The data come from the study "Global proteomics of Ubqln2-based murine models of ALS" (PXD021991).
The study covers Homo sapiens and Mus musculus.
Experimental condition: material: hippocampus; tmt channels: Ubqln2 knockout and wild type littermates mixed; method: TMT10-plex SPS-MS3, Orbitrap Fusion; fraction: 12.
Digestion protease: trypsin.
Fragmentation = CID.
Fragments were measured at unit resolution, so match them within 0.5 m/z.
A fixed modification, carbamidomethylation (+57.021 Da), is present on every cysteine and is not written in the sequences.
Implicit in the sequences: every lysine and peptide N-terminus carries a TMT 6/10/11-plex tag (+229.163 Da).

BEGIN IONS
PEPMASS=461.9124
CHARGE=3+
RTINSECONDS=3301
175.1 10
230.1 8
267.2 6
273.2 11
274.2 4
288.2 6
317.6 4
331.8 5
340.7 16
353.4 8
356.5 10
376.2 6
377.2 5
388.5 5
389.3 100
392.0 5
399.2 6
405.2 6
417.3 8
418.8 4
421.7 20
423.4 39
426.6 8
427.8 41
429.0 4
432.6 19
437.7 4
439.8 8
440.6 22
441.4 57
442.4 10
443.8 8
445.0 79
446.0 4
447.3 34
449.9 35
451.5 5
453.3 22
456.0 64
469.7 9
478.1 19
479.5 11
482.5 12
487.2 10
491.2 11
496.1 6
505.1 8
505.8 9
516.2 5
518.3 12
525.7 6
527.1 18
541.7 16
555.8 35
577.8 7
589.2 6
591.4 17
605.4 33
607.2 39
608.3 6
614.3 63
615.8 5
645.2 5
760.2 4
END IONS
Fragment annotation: y1 at 175.1 | b4^2+ at 389.3 | y7^2+ at 426.6 | p-18^3+ at 456.0 | y4 at 478.1 | b6^2+ at 482.5 | b2-17 at 516.2 | b7^2+ at 555.8 | b8^2+ at 605.4 | y5 at 607.2 | y5 isotope at 608.3
Putative peptide: FREDEGFVR
Probability correct: 99%
PTMs: only the fixed ones | Formula: C59[13C]4H95N16[15N]O18 | Precursor mass error: +0.6 ppm | Intensity explained: 31% | Cleavages seen: 6 of 8 | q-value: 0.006 | Precursor neutral mass: 1382.715 Da